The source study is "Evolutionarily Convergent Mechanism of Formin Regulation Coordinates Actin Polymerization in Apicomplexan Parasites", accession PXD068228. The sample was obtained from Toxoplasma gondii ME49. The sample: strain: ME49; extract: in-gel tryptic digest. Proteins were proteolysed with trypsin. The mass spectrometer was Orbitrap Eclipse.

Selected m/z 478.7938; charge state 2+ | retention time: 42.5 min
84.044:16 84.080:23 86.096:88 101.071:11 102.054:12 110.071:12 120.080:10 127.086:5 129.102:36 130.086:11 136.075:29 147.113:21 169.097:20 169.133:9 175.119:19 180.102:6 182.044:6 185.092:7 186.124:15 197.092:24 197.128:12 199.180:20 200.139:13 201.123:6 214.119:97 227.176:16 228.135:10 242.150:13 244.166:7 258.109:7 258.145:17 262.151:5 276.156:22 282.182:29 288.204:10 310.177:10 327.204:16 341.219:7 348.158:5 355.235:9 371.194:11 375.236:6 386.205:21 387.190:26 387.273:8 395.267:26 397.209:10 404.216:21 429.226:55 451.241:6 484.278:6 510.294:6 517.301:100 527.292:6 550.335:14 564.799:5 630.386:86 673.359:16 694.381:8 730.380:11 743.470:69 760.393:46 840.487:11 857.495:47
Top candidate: VNIILQEK
Match probability: 99%
Mods: none
Explained intensity: 65%
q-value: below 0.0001
Protein: Triosephosphate isomerase (TPI-I, A0A125YV68)
Residues: 113-120
Species: Toxoplasma gondii
Peak labels: Imm-E-H2O at 84.044, Imm-K-NH3 at 84.080, Imm-L/I at 86.096, Imm-Q at 101.071, Imm-E at 102.054, y1-H2O at 129.102, y1-NH3 at 130.086, y1 at 147.113, a2 at 186.124, b2-NH3 at 197.092, internal-II-CO at 199.180, internal-NI-CO at 200.139, b2 at 214.119, internal-II at 227.176, internal-NI at 228.135, internal-LQ at 242.150, internal-QE at 258.109, y2-H2O at 258.145, y2 at 276.156, b3-NH3 at 310.177, b3 at 327.204, internal-NII at 341.219, internal-ILQ at 355.235, internal-LQE at 371.194, y3-H2O at 386.205, y3-NH3 at 387.190, y3 at 404.216, internal-ILQE at 484.278, y4 at 517.301, y5 at 630.386, y6 at 743.470, y7-NH3 at 840.487